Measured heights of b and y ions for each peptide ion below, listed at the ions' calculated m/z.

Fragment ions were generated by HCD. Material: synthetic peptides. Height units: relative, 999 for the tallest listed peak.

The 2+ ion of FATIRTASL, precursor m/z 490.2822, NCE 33
pk 132.102 101 "y1"
pk 219.113 201 "b2"
pk 219.134 110 "y2"
pk 320.160 34 "b3"
pk 381.229 7 "y7^2"
pk 391.219 3 "y4"
pk 424.735 5 "b8^2"
pk 547.320 141 "y5"
pk 589.346 26 "b5"
pk 660.404 186 "y6"
pk 690.393 22 "b6"
pk 761.452 999 "y7"
pk 832.489 364 "y8"
pk 848.462 76 "b8"

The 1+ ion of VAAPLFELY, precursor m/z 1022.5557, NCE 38
pk 171.113 999 "b2"
pk 182.081 422 "y1"
pk 242.150 637 "b3"
pk 295.165 668 "y2"
pk 339.203 508 "b4"
pk 452.287 202 "b5"
pk 571.276 11 "y4"
pk 599.355 70 "b6"
pk 728.398 28 "b7"
pk 781.413 35 "y6"

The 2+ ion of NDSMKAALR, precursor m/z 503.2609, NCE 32
pk 175.119 716 "y1"
pk 230.077 391 "b2"
pk 288.203 249 "y2"
pk 317.109 448 "b3"
pk 359.240 231 "y3"
pk 388.726 721 "y7^2"
pk 430.277 999 "y4"
pk 446.239 280 "y8^2"
pk 558.372 805 "y5"
pk 689.413 449 "y6"
pk 776.445 523 "y7"

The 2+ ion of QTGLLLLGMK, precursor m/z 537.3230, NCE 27
pk 147.113 174 "y1"
pk 230.114 161 "b2"
pk 278.153 64 "y2"
pk 287.135 24 "b3"
pk 335.175 406 "y3"
pk 337.717 27 "y6^2"
pk 394.259 30 "y7^2"
pk 400.219 30 "b4"
pk 422.770 23 "y8^2"
pk 448.259 445 "y4"
pk 473.294 12 "y9^2"
pk 561.343 855 "y5"
pk 674.427 999 "y6"
pk 787.511 74 "y7"
pk 844.532 665 "y8"
pk 945.580 153 "y9"

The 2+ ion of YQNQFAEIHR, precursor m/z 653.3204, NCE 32
pk 175.119 251 "y1"
pk 292.129 429 "b2"
pk 312.178 215 "y2"
pk 313.174 7 "y5^2"
pk 386.709 8 "y6^2"
pk 406.172 78 "b3"
pk 425.262 232 "y3"
pk 450.738 5 "y7^2"
pk 507.759 38 "y8^2"
pk 534.231 38 "b4"
pk 554.305 209 "y4"
pk 571.789 26 "y9^2"
pk 625.342 511 "y5"
pk 681.299 8 "b5"
pk 772.410 587 "y6"
pk 900.469 267 "y7"
pk 1014.512 999 "y8"
pk 1142.570 25 "y9"

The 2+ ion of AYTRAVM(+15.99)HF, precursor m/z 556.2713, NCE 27
pk 166.086 88 "y1"
pk 235.108 77 "b2"
pk 303.145 560 "y2"
pk 405.202 132 "b7^2"
pk 439.221 55 "y7^2"
pk 450.181 142 "y3"
pk 473.732 888 "b8^2"
pk 492.257 61 "b4"
pk 520.753 66 "y8^2"
pk 549.249 54 "y4"
pk 620.286 52 "y5"
pk 662.362 285 "b6"
pk 809.397 999 "b7"
pk 877.435 147 "y7"
pk 946.456 143 "b8"

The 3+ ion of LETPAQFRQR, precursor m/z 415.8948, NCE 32
pk 152.092 3 "y2^2"
pk 175.119 136 "y1"
pk 243.134 269 "b2"
pk 303.178 47 "y2"
pk 303.677 12 "y4^2"
pk 344.182 20 "b3"
pk 367.706 37 "y5^2"
pk 403.225 126 "y6^2"
pk 451.751 999 "y7^2"
pk 459.279 7 "y3"
pk 472.253 22 "b8^2"
pk 502.275 953 "y8^2"
pk 536.283 12 "b9^2"
pk 566.797 536 "y9^2"
pk 606.347 23 "y4"
pk 734.406 22 "y5"
pk 805.443 33 "y6"
pk 902.495 32 "y7"

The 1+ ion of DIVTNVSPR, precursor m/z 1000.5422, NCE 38
pk 175.119 213 "y1"
pk 229.118 999 "b2"
pk 272.172 434 "y2"
pk 328.187 586 "b3"
pk 359.204 182 "y3"
pk 429.234 301 "b4"
pk 458.272 144 "y4"
pk 543.277 109 "b5"
pk 572.315 106 "y5"
pk 642.346 177 "b6"
pk 673.363 77 "y6"
pk 729.378 22 "b7"
pk 772.431 44 "y7"
pk 885.515 527 "y8"